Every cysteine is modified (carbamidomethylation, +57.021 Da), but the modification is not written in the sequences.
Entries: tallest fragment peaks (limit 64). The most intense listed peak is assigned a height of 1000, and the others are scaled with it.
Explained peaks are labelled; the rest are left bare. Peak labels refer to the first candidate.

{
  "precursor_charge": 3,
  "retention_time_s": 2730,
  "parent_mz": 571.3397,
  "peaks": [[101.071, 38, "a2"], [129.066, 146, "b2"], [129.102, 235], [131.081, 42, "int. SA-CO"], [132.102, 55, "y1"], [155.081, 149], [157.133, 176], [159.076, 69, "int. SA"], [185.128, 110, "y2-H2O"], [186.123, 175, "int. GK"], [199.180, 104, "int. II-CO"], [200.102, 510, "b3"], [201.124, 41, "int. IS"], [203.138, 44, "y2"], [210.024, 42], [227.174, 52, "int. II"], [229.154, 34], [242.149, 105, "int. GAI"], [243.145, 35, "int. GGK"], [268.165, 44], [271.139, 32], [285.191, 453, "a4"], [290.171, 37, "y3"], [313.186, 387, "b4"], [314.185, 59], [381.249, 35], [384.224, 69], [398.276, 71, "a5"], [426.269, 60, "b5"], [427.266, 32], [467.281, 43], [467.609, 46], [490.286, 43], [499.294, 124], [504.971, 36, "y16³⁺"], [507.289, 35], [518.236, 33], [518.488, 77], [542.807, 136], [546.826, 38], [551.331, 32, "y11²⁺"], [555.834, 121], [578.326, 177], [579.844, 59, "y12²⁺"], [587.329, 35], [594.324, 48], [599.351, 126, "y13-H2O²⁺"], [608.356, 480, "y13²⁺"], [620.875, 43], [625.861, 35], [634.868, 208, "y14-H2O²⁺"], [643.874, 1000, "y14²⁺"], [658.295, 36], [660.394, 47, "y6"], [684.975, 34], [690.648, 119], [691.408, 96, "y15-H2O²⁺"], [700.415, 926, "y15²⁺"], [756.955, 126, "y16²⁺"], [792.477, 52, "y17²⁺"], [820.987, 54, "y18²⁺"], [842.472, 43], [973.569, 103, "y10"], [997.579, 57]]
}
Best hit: AGAIIAGGKGGAKEKISAL
Confidence in the match: 99%
Precursor error: -1.1 ppm | Matched intensity: 72% | Bonds covered: 13 of 18 | Protein match: Succinate--CoA ligase [ADP/GDP-forming] subunit alpha, mitochondrial (SUCLG1, P53597) | Location: 300-318 | Organism: Homo sapiens | Observed mass: 1710.997 Da

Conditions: organism=Homo sapiens. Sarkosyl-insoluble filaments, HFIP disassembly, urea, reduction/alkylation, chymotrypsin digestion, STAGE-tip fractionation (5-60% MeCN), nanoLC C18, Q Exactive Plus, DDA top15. Conditions of this sample: material: prefrontal cortex, sarkosyl-insoluble filament extract; clinical group: FTLD-TDP type C; extract: sarkosyl-insoluble, chymotrypsin digest; fraction: 1. Proteolytic enzyme: chymotrypsin. Note that the data were acquired on Q Exactive Plus with HCD fragmentation.